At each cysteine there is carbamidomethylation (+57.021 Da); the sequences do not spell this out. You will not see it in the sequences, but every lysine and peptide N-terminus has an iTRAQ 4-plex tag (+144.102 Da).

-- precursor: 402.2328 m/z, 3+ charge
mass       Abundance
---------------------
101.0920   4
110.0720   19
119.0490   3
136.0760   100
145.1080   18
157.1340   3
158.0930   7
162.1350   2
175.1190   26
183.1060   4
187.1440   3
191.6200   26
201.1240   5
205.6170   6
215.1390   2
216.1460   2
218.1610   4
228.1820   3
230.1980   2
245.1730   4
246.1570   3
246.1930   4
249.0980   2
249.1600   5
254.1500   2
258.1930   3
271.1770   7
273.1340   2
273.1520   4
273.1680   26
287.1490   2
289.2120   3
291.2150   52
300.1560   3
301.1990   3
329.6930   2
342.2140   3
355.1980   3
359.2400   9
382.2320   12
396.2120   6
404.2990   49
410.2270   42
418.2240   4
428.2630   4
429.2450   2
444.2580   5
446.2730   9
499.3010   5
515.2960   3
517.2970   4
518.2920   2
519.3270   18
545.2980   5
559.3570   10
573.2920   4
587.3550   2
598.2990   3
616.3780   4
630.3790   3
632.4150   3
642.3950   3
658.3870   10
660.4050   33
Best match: QHYIDLK
Confidence: high, 90%
PTMs: only the fixed ones
Monoisotopic mass: 1203.6855 Da
Precursor error: -7.4 ppm
Share of listed intensity explained: 57%
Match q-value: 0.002
Precursor neutral mass: 1203.677 Da
Residues whose order the peaks leave open: none
Fragment matches:
* 291.2150 = y1
* 404.2990 = y2
* 519.3270 = y3
* 632.4150 = y4
* 273.1680 = b1
* 410.2270 = b2
* 205.6170 = b2^2+
* 573.2920 = b3
* 287.1490 = b3^2+
* 245.1730 = a1
* 382.2320 = a2
* 545.2980 = a3
* 110.0720 = H immonium
* 136.0760 = Y immonium
* 145.1080 = tag ion

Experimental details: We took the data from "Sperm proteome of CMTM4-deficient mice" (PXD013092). Sample source (organism): Mus musculus. Sample conditions: material: sperm; itraq mix: Cmtm4 knockout and wild type. Proteolysis was carried out with trypsin. For these measurements the instrument was Q Exactive.